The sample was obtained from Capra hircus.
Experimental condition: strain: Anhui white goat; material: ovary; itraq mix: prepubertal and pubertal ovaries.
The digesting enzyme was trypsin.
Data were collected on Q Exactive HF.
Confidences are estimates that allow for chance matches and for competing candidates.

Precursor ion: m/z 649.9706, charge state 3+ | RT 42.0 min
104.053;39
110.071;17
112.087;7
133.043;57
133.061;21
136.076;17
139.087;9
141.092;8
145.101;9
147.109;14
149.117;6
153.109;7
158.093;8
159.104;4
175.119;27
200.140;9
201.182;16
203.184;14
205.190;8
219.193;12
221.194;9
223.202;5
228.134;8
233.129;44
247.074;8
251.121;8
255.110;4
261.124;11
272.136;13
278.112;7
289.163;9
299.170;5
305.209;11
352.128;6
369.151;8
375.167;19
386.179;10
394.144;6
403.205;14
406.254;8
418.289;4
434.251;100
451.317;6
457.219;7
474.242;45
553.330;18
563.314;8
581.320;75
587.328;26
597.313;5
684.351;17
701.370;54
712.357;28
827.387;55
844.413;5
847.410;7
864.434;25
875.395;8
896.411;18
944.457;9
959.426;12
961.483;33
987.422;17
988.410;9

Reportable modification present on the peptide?
The answer is yes: an iTRAQ 8-plex tag on the N-terminus and carbamidomethylation on C5.

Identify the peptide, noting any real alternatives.
#1 (+304.21)-EFMDC(+57.02)PYNLANNR (firm, 99%)

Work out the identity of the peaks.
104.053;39 immonium M
110.071;17 ?
112.087;7 immonium R-NH3
133.043;57 immonium C(cam)
133.061;21 ?
136.076;17 immonium Y
139.087;9 ?
141.092;8 ?
145.101;9 ?
147.109;14 ?
149.117;6 ?
153.109;7 ?
158.093;8 y1-NH3
159.104;4 ?
175.119;27 y1
200.140;9 internal NL-CO
201.182;16 ?
203.184;14 ?
205.190;8 ?
219.193;12 ?
221.194;9 ?
223.202;5 ?
228.134;8 internal NL
233.129;44 internal PY-CO
247.074;8 internal MD
251.121;8 ?
255.110;4 ?
261.124;11 internal PY
272.136;13 y2-NH3
278.112;7 internal YN
289.163;9 y2
299.170;5 internal NLA
305.209;11 ?
352.128;6 ?
369.151;8 ?
375.167;19 internal PYN
386.179;10 y3-NH3
394.144;6 internal FMD
403.205;14 y3
406.254;8 a1
418.289;4 ?
434.251;100 b1
451.317;6 ?
457.219;7 y4-NH3
474.242;45 y4
553.330;18 a2
563.314;8 b2-H2O
581.320;75 b2
587.328;26 y5
597.313;5 ?
684.351;17 y6-NH3
701.370;54 y6
712.357;28 b3
827.387;55 b4
844.413;5 ?
847.410;7 y7-NH3
864.434;25 y7
875.395;8 ?
896.411;18 ?
944.457;9 y8-NH3
959.426;12 a5
961.483;33 y8
987.422;17 b5
988.410;9 ?

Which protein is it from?
Heparan-sulfate 6-O-sulfotransferase (A0A8C2S5I6), residues 262 to 274 (other genes whose proteins hold it: 1).

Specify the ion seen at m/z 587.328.
At m/z 587.328: y5, corresponding to the last 5 residues (LANNR), charge 1+.

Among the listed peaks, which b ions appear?
b1, b2, b3, b4 and b5.